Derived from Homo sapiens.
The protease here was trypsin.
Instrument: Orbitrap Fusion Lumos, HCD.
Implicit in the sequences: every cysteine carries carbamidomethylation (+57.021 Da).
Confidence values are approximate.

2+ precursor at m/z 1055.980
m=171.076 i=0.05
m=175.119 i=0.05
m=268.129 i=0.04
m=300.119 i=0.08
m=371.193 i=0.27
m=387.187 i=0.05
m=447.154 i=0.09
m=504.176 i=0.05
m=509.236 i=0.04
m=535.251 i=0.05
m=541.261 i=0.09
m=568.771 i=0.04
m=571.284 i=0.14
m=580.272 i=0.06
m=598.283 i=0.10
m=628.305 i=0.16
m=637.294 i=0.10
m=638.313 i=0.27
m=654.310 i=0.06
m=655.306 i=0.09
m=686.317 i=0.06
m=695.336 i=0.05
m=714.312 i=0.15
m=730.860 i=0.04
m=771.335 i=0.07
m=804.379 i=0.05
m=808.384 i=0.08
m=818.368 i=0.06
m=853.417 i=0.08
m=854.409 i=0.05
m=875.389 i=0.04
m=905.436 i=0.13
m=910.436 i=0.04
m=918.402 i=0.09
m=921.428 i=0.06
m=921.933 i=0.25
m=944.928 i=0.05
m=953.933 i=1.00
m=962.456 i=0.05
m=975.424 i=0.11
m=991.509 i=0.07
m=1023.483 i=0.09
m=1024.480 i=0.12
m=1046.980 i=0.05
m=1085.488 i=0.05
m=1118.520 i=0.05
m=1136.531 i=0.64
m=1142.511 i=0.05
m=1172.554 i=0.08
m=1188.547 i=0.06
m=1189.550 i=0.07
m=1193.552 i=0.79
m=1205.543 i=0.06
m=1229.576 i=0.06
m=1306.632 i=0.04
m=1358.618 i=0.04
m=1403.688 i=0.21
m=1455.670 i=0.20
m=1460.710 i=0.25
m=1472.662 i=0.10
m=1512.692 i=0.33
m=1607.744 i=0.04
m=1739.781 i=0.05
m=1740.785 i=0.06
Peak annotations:
- y1 +R, 175.12
- y5, 571.28
- y6 +G, 628.31
- y8 +PQ, 853.42
- y9 +G, 910.44
- y10 +P(ox), 1023.48
- y11 +P(ox), 1136.53
- y11(2+), 568.77
- y12 +G, 1193.55
- y13 +I, 1306.63
- y14 +P, 1403.69
- y15 +G, 1460.71
- y15(2+), 730.86
- y16 +M(ox), 1607.74
- y16(2+), 804.38
- y19(2+) +P(ox)GE, 953.93
- b9, 918.40
- b10 +G, 975.42
- y11-H2O, 1118.52
- y19-CH4SO(2+), 921.93
- y19-H2O(2+), 944.93
- b9-CH4SO, 854.41
- p-H2O(2+), 1046.98
- internal P(ox)G, 171.08
- internal P(ox)GP, 268.13
- internal P(ox)GE, 300.12
- internal P(ox)GEM(ox), 447.15
- internal P(ox)GEM(ox)G, 504.18
- internal P(ox)P(ox)GPQ, 509.24
- y10 iso1, 1024.48
Suggested sequence: GFP(ox)GEM(ox)GPIGP(ox)P(ox)GPQGPP(ox)GER
Estimated probability: 65%
Observed mass: 2109.945 Da